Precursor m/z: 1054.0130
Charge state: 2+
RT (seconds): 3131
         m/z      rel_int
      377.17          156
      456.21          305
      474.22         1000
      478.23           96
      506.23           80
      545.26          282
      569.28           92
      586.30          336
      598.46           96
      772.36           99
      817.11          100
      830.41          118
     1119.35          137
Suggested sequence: GEVGYPGGIFNPLNFAPTQE (90%)
Modifications: none; Calculated mass: 2106.0058 Da; Precursor error: +2.7 ppm; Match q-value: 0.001; Measured neutral mass: 2106.011 Da
Ion assignments:
m/z 474.22: y4
m/z 586.30: internal PGGIFN
m/z 456.21: y4-H2O
m/z 545.26: y5
m/z 377.17: y3
m/z 830.41: b9
m/z 478.23: a5
m/z 506.23: b5

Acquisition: Species of origin: Arabidopsis thaliana. Sample conditions: strain: Col-0; time: 2.5 weeks growth; medium: soil, 16 hour photoperiod. The protein sample was treated with trypsin for digestion. Note that the instrument was Q Exactive.